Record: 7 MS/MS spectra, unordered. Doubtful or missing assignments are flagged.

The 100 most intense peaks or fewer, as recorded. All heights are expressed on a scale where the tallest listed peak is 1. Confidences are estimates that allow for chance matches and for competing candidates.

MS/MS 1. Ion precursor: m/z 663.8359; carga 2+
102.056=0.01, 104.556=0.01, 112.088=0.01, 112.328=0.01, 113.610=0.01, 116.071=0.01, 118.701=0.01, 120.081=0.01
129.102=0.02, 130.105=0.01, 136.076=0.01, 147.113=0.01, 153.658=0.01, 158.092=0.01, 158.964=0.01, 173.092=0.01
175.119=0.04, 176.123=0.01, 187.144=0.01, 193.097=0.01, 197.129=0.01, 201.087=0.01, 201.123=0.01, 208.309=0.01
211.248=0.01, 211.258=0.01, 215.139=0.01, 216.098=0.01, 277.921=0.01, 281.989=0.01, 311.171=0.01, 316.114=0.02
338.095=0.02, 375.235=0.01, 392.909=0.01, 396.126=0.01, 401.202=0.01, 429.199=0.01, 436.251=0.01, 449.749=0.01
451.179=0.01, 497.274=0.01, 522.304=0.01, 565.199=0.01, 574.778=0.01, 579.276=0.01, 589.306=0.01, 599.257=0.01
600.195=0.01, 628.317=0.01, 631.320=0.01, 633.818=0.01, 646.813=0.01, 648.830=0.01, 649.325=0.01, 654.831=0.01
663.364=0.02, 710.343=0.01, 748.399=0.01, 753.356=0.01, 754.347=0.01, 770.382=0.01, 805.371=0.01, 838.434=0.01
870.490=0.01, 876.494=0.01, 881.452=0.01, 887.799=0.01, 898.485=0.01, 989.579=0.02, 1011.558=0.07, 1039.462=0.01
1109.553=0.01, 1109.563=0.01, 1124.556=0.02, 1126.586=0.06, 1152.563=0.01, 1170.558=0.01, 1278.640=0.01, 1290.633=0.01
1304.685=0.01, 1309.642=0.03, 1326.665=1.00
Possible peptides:
  AEDIKPEFSIR and a sodium ion in place of a proton (+21.982 Da), position not fixed by the fragments [40%]
Labelled peaks:
- imm(E), 102.056
- imm(R-NH3), 112.088
- imm(F), 120.081
- y(1)-NH3, 158.092
- a(2), 173.092
- y(1), 175.119
- y(1) isotope, 176.123
- b(2), 201.087
- b(3), 338.095
- y(3), 375.235
- b(4), 451.179
- y(4), 522.304
- b(5), 579.276
- y(10)++, 628.317
- parent-H2O++, 654.831
- y(6), 748.399
- b(7), 805.371
- y(7), 876.494
- y(8), 989.579
- b(9), 1039.462
- y(9)-NH3, 1109.563
- a(10), 1124.556
- y(9), 1126.586
- b(10), 1152.563
- parent, 1326.665

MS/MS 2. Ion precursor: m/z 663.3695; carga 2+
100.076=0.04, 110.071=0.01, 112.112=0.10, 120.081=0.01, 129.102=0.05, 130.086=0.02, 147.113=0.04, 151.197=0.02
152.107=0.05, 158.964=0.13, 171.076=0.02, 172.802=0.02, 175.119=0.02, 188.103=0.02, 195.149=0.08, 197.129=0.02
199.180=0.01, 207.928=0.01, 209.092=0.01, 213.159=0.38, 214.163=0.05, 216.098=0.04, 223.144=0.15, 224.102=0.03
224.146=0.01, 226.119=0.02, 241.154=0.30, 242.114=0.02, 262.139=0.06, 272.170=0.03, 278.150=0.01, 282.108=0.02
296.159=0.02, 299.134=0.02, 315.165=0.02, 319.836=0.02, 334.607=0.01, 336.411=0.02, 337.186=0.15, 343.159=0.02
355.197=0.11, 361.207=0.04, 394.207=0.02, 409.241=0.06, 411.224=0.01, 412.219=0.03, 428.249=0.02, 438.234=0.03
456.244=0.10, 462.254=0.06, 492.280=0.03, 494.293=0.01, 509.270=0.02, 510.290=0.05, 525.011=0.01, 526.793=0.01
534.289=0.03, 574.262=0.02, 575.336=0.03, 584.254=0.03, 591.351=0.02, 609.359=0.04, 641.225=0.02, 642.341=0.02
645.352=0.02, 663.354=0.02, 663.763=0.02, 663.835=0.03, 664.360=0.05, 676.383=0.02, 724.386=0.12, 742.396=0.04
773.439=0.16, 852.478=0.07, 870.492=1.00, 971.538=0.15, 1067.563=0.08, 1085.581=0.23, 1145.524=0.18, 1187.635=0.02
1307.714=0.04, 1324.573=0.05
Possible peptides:
  (+26)-LTNTPPTLTVDK [80%]
Labelled peaks:
- a(1), 112.112
- y(1)-H2O, 129.102
- y(1)-NH3, 130.086
- y(1), 147.113
- TN-CO internal, 188.103
- a(2), 213.159
- a(2) isotope, 214.163
- TN internal, 216.098
- b(2)-H2O, 223.144
- b(2)-H2O isotope, 224.146
- b(2), 241.154
- y(2), 262.139
- TPP-H2O internal, 278.150
- TPP internal, 296.159
- b(3)-H2O, 337.186
- b(3), 355.197
- y(3), 361.207
- PPTL internal, 409.241
- a(4), 428.249
- b(4)-H2O, 438.234
- b(4), 456.244
- y(4), 462.254
- PPTLT internal, 510.290
- y(10)-H2O++, 534.289
- y(5), 575.336
- PPTLTV internal, 609.359
- y(6), 676.383
- y(7), 773.439
- y(8)-H2O, 852.478
- y(8), 870.492
- y(9), 971.538
- y(10)-H2O, 1067.563
- y(10), 1085.581

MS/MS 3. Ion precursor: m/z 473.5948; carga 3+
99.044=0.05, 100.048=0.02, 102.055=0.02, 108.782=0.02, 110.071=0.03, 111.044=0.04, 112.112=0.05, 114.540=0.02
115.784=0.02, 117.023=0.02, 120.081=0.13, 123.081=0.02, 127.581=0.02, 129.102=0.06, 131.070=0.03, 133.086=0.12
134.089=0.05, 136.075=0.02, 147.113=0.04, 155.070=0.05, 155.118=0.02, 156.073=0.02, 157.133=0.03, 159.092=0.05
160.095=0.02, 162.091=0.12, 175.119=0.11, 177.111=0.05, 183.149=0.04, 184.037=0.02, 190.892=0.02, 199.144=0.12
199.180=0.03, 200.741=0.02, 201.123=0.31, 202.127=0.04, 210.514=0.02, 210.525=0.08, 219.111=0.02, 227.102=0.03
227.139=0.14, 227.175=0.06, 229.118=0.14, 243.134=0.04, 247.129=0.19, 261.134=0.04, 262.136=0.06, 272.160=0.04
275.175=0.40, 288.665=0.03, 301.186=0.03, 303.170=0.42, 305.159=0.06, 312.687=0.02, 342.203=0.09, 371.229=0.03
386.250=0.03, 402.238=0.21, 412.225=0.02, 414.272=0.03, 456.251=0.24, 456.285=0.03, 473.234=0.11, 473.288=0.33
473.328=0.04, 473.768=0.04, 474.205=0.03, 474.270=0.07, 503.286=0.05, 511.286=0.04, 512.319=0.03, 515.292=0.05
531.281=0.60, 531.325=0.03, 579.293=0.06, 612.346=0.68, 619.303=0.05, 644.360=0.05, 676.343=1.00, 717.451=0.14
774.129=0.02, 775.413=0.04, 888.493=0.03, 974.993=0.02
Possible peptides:
  (+26)-LYVELVPEM(ox)KR [90%]
Backbone bonds with an ion: 7 of 10
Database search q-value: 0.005
Organism: Candidatus Nitrosocaldus
Stretches of unproven order: L1-Y2, E8-K10
Labelled peaks:
- imm(E), 102.055
- a(1), 112.112
- imm(Y), 136.075
- y(1), 175.119
- VE-CO internal, 201.123
- VE-CO internal isotope, 202.127
- PE internal, 227.102
- VE internal, 229.118
- EL internal, 243.134
- a(2), 275.175
- b(2), 303.170
- VEL internal, 342.203
- y(3)-CH4SO, 386.250
- b(3), 402.238
- a(4), 503.286
- y(4)-CH4SO, 515.292
- b(4), 531.281
- y(4), 579.293
- y(5)-CH4SO, 612.346
- b(5), 644.360
- y(5), 676.343
- y(6), 775.413
- y(7), 888.493

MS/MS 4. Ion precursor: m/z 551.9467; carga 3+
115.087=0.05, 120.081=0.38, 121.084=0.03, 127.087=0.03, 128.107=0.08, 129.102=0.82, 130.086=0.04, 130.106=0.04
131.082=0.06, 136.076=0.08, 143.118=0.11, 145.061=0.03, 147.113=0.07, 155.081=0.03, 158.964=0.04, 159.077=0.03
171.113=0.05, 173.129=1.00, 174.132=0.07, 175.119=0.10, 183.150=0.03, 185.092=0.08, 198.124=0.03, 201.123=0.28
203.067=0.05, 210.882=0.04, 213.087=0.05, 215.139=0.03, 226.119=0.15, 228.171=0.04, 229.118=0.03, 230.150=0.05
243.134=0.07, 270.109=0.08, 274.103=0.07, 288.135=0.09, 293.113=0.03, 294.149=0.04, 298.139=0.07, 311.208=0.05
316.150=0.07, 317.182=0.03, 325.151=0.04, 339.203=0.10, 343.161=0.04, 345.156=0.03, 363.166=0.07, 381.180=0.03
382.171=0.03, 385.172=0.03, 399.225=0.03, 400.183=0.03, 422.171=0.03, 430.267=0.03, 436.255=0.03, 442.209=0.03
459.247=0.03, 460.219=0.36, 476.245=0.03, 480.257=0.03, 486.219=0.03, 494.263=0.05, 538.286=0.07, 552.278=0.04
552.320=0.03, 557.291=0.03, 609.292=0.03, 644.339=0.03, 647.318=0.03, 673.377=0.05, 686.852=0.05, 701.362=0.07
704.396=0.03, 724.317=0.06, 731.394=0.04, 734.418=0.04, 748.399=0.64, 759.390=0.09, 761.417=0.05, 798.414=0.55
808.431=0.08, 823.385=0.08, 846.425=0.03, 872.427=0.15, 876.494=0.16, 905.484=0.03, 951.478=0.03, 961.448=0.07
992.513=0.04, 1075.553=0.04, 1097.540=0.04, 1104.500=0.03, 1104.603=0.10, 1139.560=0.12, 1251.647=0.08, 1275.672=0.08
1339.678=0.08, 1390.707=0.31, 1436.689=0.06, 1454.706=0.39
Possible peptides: none found

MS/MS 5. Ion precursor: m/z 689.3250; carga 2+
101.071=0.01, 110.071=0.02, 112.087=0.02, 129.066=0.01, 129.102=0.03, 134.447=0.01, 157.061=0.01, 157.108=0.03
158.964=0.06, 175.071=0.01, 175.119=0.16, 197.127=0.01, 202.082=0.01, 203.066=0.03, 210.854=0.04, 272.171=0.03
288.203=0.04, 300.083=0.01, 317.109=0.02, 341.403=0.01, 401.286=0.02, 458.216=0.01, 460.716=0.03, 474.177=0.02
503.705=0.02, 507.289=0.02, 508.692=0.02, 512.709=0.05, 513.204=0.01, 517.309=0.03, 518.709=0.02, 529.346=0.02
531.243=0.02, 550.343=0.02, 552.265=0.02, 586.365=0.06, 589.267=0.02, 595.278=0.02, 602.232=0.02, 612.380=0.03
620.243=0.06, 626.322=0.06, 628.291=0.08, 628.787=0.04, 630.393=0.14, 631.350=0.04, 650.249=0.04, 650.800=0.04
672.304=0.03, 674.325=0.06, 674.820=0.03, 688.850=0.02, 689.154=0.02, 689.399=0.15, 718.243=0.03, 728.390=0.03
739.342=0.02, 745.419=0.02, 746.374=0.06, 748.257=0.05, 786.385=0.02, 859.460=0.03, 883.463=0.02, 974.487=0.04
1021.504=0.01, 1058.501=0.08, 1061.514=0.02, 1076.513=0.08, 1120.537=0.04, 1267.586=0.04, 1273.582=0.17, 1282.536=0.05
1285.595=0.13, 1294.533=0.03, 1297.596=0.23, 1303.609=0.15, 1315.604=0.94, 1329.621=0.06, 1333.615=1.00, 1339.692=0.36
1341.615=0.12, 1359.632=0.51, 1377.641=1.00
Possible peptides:
  AGESLHDTQLIR and a calcium ion in place of two protons (+37.947 Da), position not fixed by the fragments [40%]
Labelled peaks:
- a(2), 101.071
- imm(H), 110.071
- imm(R-NH3), 112.087
- b(2), 129.066
- y(1)-H2O, 157.108
- y(1), 175.119
- y(2), 288.203
- y(3), 401.286
- y(7)++, 460.716
- y(4), 529.346
- y(9)-NH3++, 552.265
- b(6), 595.278
- y(5)-H2O, 612.380
- y(5), 630.393
- b(7), 748.257
- y(9), 1120.537
- parent, 1377.641

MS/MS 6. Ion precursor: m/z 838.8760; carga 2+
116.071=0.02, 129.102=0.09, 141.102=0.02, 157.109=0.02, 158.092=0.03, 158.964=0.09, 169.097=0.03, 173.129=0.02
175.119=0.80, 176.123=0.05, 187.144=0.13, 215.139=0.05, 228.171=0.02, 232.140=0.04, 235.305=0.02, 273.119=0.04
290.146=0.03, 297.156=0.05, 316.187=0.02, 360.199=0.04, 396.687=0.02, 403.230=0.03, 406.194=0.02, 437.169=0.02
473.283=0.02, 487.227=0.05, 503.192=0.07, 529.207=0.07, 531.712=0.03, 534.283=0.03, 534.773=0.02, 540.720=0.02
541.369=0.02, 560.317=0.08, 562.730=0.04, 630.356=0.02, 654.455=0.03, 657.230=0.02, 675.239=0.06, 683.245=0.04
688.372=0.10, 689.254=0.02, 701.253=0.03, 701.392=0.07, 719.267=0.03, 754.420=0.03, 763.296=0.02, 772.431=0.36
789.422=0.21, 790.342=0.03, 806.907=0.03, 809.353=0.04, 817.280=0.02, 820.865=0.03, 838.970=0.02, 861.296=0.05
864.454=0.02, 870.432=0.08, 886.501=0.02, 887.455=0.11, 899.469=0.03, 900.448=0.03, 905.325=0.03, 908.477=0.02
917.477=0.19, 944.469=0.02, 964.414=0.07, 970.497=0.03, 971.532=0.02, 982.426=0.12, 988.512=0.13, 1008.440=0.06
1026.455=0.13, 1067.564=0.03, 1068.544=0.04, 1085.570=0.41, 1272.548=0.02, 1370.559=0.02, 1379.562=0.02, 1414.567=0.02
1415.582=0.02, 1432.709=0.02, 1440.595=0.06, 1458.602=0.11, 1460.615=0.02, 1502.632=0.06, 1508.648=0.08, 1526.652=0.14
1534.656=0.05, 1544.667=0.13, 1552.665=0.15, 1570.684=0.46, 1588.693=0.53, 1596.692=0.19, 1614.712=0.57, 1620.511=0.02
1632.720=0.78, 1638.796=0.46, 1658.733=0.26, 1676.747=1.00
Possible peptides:
  TLTYGDTDAAVQLDR plus a calcium ion in place of two protons (+37.947 Da), site not determined [90%]
Organism: Candidatus Nitrosocaldus
Labelled peaks:
- y(1)-H2O, 157.109
- y(1)-NH3, 158.092
- y(1), 175.119
- y(1) isotope, 176.123
- a(2), 187.144
- b(2), 215.139
- y(2)-NH3, 273.119
- y(2), 290.146
- b(3), 316.187
- y(3), 403.230
- y(10)-NH3++, 562.730
- y(5), 630.356
- y(6), 701.392
- y(7)-H2O, 754.420
- y(7), 772.431
- y(8)-NH3, 870.432
- y(8), 887.455
- b(8), 905.325
- y(9)-H2O, 970.497
- y(9), 988.512
- b(14), 1502.632
- parent, 1676.747

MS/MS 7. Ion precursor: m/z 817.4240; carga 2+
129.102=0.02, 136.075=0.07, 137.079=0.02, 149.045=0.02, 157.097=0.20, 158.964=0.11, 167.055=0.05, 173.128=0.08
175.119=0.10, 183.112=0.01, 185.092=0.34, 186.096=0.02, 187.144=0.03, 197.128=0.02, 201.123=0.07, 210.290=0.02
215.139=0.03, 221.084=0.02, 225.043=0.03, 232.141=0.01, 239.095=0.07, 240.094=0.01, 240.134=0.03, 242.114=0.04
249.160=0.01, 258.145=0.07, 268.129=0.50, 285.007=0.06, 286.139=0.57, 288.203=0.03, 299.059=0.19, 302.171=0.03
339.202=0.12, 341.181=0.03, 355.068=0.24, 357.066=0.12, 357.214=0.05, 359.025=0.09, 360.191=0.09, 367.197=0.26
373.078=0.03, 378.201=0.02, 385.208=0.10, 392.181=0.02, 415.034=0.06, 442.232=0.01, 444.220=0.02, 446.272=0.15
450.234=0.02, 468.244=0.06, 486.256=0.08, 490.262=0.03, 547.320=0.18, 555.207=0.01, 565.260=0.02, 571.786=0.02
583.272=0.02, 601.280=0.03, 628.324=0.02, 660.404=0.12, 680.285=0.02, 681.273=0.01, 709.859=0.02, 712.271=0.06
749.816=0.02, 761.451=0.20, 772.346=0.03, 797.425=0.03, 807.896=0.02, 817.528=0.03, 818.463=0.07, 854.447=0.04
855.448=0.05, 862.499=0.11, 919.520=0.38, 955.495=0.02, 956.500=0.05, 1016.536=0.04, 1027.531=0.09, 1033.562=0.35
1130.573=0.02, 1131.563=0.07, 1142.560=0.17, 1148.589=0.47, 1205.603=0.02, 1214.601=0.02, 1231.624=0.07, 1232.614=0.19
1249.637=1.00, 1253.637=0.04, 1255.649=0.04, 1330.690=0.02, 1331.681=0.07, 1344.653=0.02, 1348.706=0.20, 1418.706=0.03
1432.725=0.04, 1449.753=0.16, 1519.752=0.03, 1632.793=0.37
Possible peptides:
  (+26)-SATVTDNGTTLTGTIR [80%]
Labelled peaks:
- a(2), 157.097
- TV-CO internal, 173.128
- y(1), 175.119
- TV-H2O internal, 183.112
- b(2), 185.092
- b(2) isotope, 186.096
- TL-CO internal, 187.144
- TL-H2O internal, 197.128
- TV internal, 201.123
- TL internal, 215.139
- a(3), 258.145
- b(3)-H2O, 268.129
- b(3), 286.139
- y(2), 288.203
- TVT internal, 302.171
- a(4), 357.214
- b(4)-H2O, 367.197
- b(4), 385.208
- y(4), 446.272
- b(5)-H2O, 468.244
- b(5), 486.256
- y(5), 547.320
- b(6)-H2O, 583.272
- b(6), 601.280
- y(6), 660.404
- y(7), 761.451
- b(8), 772.346
- y(8), 862.499
- y(9), 919.520
- y(10)-NH3, 1016.536
- y(10), 1033.562
- y(11)-H2O, 1130.573
- y(11)-NH3, 1131.563
- y(11), 1148.589
- y(12)-H2O, 1231.624
- y(12)-NH3, 1232.614
- y(12), 1249.637
- y(13)-H2O, 1330.690
- y(13)-NH3, 1331.681
- y(13), 1348.706
- y(14)-NH3, 1432.725
- y(14), 1449.753

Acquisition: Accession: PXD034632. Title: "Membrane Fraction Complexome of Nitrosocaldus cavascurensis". The sample is from Candidatus Nitrosocaldus cavascurensis. Protein digestion was performed with trypsin. Data were collected on Q Exactive HF. The peak lists were processed by MaxQuant, which moves fragments of known charge to their 1+ m/z.